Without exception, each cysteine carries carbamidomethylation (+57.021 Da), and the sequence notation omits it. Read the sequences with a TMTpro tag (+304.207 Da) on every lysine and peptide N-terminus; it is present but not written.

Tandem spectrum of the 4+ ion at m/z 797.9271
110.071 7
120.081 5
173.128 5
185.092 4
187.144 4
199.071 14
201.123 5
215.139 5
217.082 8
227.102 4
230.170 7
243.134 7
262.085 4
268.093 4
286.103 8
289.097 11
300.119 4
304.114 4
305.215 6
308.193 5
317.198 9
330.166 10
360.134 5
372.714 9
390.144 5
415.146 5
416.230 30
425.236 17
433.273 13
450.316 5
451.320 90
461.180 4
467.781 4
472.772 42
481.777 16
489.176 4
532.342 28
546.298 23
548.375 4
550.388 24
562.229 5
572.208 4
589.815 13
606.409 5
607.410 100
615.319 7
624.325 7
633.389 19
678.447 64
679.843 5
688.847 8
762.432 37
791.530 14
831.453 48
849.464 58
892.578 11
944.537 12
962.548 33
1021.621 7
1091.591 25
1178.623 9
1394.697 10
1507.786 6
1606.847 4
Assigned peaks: 451.320 [y1]; 550.388 [y2]; 607.410 [y3]; 678.447 [y4]; 791.530 [y5]; 892.578 [y6]; 1021.621 [y7]; 433.273 [b1]; 532.342 [b2]; 633.389 [b3]; 762.432 [b4]; 849.464 [b5]; 962.548 [b6]; 1091.591 [b7]; 1178.623 [b8]; 1394.697 [b10]; 1507.786 [b11]; 1606.847 [b12]; 831.453 [b5-H2O]; 944.537 [b6-H2O]; 173.128 [int VT-CO]; 187.144 [int TL-CO]; 199.071 [int ES-H2O]; 201.123 [int VT]; 215.139 [int TL]; 217.082 [int ES]; 243.134 [int IE]; 262.085 [int TC]; 286.103 [int ESS-H2O]; 289.097 [int CQ]; 304.114 [int ESS]; 330.166 [int VTE]; 360.134 [int CQA]; 390.144 [int TCQ]; 461.180 [int TCQA]; 489.176 [int CQAE]; 305.215 [tag ion]
Sequence: QVTESIESSELVTTCQAETLAGVK
Chance of being right: 0.99
Not ruled out: -
Formula: C123[13C]14H232N30[15N]4O49S
Monoisotopic mass: 3187.6779 Da
Error: +0.4 ppm
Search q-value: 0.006

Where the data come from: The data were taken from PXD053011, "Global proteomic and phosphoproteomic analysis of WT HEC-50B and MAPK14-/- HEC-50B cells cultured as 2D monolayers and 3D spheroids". The origin of the sample is Homo sapiens. Sample details: strain: HEC-50B; material: cells; time: 12 days culture; extract: phosphopeptides (Fe-NTA enrichment); mixed conditions: wild type and MAPK14 knockout, 2D monolayer and 3D spheroid; fraction: 4. The protease here was trypsin. Run on Orbitrap Exploris 480, fragmented with HCD.